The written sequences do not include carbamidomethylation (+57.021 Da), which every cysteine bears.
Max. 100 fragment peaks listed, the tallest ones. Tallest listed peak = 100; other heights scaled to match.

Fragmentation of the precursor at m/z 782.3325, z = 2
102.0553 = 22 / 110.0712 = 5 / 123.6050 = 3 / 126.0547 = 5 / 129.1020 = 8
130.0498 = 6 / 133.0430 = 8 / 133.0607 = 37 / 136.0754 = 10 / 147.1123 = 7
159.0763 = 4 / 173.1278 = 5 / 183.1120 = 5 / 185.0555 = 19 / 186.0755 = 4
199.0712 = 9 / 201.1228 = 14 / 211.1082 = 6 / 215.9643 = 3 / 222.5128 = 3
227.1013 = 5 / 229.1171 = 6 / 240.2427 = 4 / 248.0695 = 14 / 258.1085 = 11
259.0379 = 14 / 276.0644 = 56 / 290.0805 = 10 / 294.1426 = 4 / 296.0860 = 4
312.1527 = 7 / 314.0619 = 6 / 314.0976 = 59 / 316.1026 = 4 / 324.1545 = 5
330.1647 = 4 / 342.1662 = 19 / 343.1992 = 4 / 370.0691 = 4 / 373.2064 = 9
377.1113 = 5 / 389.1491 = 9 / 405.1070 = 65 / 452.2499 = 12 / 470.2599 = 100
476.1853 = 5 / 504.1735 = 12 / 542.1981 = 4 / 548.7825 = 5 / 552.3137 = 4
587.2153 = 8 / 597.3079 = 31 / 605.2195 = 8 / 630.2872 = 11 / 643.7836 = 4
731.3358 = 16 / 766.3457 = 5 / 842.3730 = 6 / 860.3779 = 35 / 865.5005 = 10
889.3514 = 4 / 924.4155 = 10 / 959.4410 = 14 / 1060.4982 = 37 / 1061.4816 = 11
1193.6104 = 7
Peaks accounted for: 147.1123 y1, 373.2064 y3, 470.2599 y4, 630.2872 y5, 731.3358 y6, 860.3779 y7, 959.4410 y8, 1060.4982 y9, 276.0644 b2, 405.1070 b3, 504.1735 b4, 605.2195 b5, 129.1020 y1-18, 452.2499 y4-18, 842.3730 y7-18, 587.2153 b5-18, 248.0695 a2, 377.1113 a3, 173.1278 internal VT-28, 183.1120 internal VT-18, 201.1228 internal VT, 211.1082 internal EV-18, 227.1013 internal PE, 229.1171 internal EV, 290.0805 internal CE, 312.1527 internal EVT-18, 324.1545 internal PPE, 330.1647 internal EVT, 389.1491 internal CEV, 102.0553 imm E, 133.0430 imm C(cam)
Match: DCEVTVETCPPEK
P(correct): 99%
PTMs: only the fixed ones; Elemental formula: C63H102N16O26S2; Precursor error: -5.6 ppm; Intensity explained: 61%; Cleavages seen: 10 of 12; Protein's organism: Salmo salar; Measured neutral mass: 1562.650 Da; Cleavage: one end was not made by the enzyme; Order not fixed by the main ion series: D1-C2, P11-E12

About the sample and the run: Species: Salmo salar. Cleaved with trypsin. How were the spectra acquired? On Q Exactive, using HCD.